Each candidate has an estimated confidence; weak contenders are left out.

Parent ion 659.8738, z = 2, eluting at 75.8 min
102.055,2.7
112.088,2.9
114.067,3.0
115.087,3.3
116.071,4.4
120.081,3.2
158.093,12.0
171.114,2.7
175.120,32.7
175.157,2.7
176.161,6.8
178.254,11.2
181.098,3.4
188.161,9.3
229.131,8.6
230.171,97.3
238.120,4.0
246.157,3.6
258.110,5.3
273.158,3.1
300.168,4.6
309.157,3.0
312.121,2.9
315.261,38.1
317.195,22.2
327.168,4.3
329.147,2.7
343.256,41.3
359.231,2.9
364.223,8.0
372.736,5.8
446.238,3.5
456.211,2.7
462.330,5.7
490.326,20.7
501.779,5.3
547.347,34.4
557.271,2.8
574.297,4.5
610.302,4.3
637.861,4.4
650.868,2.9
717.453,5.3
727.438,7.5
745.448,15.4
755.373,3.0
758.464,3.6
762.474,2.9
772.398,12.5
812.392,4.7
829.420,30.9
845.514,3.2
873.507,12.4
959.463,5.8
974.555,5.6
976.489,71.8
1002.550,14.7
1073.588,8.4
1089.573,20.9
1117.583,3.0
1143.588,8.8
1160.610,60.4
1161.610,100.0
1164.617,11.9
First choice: [TMT6plex]-IFGPTQEAAR
Posterior probability: 99%
Modifications: a TMT 6/10/11-plex tag on the N-terminus; Elemental formula: C56[13C]4H96N15[15N]O17; Calculated monoisotopic mass: 1317.7244 Da; Share of listed intensity explained: 65%; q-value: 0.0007; From protein: Phosphoribosylamine--glycine ligase (purD, B8FP07); Residues: 89-98; Species: Desulfitobacterium hafniense; Neutral mass: 1317.733 Da; Order not shown by the fragments: P4-T5
Labelled peaks:
102.055,2.7 imm. E
112.088,2.9 imm. R-NH3
114.067,3.0 ?
115.087,3.3 ?
116.071,4.4 ?
120.081,3.2 imm. F
158.093,12.0 y1-NH3
171.114,2.7 ?
175.120,32.7 y1
175.157,2.7 ?
176.161,6.8 ?
178.254,11.2 ?
181.098,3.4 ?
188.161,9.3 ?
229.131,8.6 y2-NH3
230.171,97.3 tag ion
238.120,4.0 ?
246.157,3.6 y2
258.110,5.3 internal QE
273.158,3.1 ?
300.168,4.6 y3-NH3
309.157,3.0 internal PTQ-H2O
312.121,2.9 ?
315.261,38.1 a1
317.195,22.2 y3
327.168,4.3 internal PTQ
329.147,2.7 internal QEA
343.256,41.3 b1
359.231,2.9 ?
364.223,8.0 ?
372.736,5.8 ?
446.238,3.5 y4
456.211,2.7 internal PTQE
462.330,5.7 a2
490.326,20.7 b2
501.779,5.3 ?
547.347,34.4 b3
557.271,2.8 y5-NH3
574.297,4.5 y5
610.302,4.3 ?
637.861,4.4 ?
650.868,2.9 precursor-H2O++
717.453,5.3 a5
727.438,7.5 b5-H2O
745.448,15.4 b5
755.373,3.0 y7-NH3
758.464,3.6 ?
762.474,2.9 ?
772.398,12.5 y7
812.392,4.7 y8-NH3
829.420,30.9 y8
845.514,3.2 a6
873.507,12.4 b6
959.463,5.8 y9-NH3
974.555,5.6 a7
976.489,71.8 y9
1002.550,14.7 b7
1073.588,8.4 b8
1089.573,20.9 ?
1117.583,3.0 ?
1143.588,8.8 ?
1160.610,60.4 ?
1161.610,100.0 ?
1164.617,11.9 ?

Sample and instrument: The sample analysed here came from Desulfitobacterium hafniense DCB-2. Conditions of this sample: strain: DCB-2; material: cells; extract: OFF-Gel peptide fraction; fraction: 08. Digestion enzyme: trypsin. Mass spectrometer: Orbitrap Fusion Lumos. Fragmentation method: HCD.